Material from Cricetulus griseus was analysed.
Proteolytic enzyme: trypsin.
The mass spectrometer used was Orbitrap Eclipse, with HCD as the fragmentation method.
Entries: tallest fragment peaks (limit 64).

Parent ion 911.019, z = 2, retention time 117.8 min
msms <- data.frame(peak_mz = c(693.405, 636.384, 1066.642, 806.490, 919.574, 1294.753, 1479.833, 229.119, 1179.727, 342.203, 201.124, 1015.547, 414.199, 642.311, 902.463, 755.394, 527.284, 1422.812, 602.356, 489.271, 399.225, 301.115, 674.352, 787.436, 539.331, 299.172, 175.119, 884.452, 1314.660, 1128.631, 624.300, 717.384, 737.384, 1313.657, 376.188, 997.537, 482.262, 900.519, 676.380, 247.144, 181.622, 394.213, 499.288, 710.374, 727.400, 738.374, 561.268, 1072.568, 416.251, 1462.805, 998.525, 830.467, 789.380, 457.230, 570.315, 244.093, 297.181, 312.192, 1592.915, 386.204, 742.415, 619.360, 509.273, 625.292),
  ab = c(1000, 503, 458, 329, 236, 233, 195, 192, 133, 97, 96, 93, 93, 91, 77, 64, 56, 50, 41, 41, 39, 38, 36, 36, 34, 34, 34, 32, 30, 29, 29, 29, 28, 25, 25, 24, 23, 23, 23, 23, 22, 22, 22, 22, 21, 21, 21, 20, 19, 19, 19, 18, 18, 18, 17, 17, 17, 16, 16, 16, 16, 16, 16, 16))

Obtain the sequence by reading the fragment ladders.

A precursor at m/z 911.019 with charge 2+ means a neutral mass of 1820.023 Da.

y ions, from the C-terminus, starting at water plus a proton (19.018):
y1 175.119: +156.101 = R
y? 539.331: +364.212 = a stretch that the mass alone does not identify
y? 636.384: +97.053 = P
y? 693.405: +57.021 = G
y? 806.490: +113.085 = L/I
y? 919.574: +113.084 = L/I
y? 1066.642: +147.068 = F
y? 1179.727: +113.085 = L/I
y? 1294.753: +115.026 = D
y? 1422.812: +128.059 = Q
y? 1479.833: +57.021 = G
y? 1592.915: +113.082 = L/I
Delta mass, final y ion to intact peptide (MH+): 228.12 = a gap that could be D + L/I, or E + V

b fragments, read from the N-terminus, starting with one proton (1.007):
b2 229.119: +228.112 = a gap that could be D + L/I, or E + V, or M + P
b3 342.203: +113.084 = L/I
b4 399.225: +57.022 = G
b5 527.284: +128.059 = Q
b6 642.311: +115.027 = D
b7 755.394: +113.083 = L/I
b8 902.463: +147.069 = F
b9 1015.547: +113.084 = L/I
b10 1128.631: +113.084 = L/I

Putting the steps together: [gap 228.112]LGQDLFLLGP[gap 364.212]R. This is not a full sequence. L stands for leucine or isoleucine, which have the same mass.

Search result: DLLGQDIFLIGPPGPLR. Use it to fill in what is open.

Gap 228.112 -> DL (228.111)
Gap 364.212 -> PGPL (364.211)
The whole peptide comes to 1820.020 Da, against 1820.023 measured.

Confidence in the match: high, 99%
Peak labels: 175.119 y(1)+; 201.124 a(2)+; 229.119 b(2)+; 244.093 int QD; 299.172 int LGQ; 301.115 int GQD; 342.203 b(3)+; 376.188 int DIF; 399.225 b(4)+; 414.199 int LGQD; 489.271 int DIFL; 499.288 a(5)+; 509.273 b(5)-H2O+; 527.284 b(5)+; 539.331 y(5)+; 619.360 y(6)-NH3+; 624.300 b(6)-H2O+; 636.384 y(6)+; 642.311 b(6)+; 676.380 y(7)-NH3+; 693.405 y(7)+; 727.400 a(7)+; 737.384 b(7)-H2O+; 738.374 b(7)-NH3+; 755.394 b(7)+; 806.490 y(8)+; 884.452 b(8)-H2O+; 902.463 b(8)+; 919.574 y(9)+; 997.537 b(9)-H2O+; 998.525 b(9)-NH3+; 1015.547 b(9)+; 1066.642 y(10)+; 1128.631 b(10)+; 1179.727 y(11)+; 1294.753 y(12)+; 1422.812 y(13)+; 1462.805 y(14)-NH3+; 1479.833 y(14)+; 1592.915 y(15)+